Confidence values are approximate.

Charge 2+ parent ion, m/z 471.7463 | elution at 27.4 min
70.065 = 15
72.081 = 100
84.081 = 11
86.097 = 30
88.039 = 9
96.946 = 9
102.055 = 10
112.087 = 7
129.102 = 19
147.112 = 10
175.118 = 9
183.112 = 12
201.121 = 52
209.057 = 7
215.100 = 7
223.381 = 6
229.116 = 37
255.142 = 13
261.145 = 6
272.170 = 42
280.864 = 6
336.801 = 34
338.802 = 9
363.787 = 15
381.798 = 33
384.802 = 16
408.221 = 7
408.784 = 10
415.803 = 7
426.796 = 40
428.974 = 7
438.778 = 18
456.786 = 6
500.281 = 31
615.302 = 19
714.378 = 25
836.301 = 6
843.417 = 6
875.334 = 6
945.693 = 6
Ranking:
1. VEVDVEPR (99%)
PTMs: none; Elemental formula: C40H67N11O15; Monoisotopic mass: 941.4818 Da; Precursor mass error: -4.0 ppm; Intensity explained: 53%; Backbone bonds with an ion: 6 of 7; Source protein: Exodeoxyribonuclease III (xthA, A0A0K2GJN9); Taxon: Nitrospira moscoviensis; Measured neutral mass: 941.478 Da; Residues whose order the peaks leave open: V5-E6
Peaks accounted for: 175.118 [y(1)], 272.170 [y(2)], 500.281 [y(4)], 615.302 [y(5)], 714.378 [y(6)], 843.417 [y(7)], 229.116 [b(2)], 255.142 [y(2)-17], 201.121 [a(2)], 215.100 [VD internal], 70.065 [Imm-P], 72.081 [Imm-V], 88.039 [Imm-D], 102.055 [Imm-E], 112.087 [Imm-R-17]

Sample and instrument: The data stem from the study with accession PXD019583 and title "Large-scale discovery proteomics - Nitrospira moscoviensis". Species of origin: Nitrospira moscoviensis. Conditions of this sample: run type: fraction series; strain: M-1; genome: NZ_CP011801.1; material: cells; medium: NOB mineral salts medium with nitrite; setting: membrane bioreactor, steady state; extract: soluble protein fraction, high pH reversed-phase fractionated; fraction: high pH fraction 1. Proteins were proteolysed with trypsin. Mass spectrometer used: Q Exactive.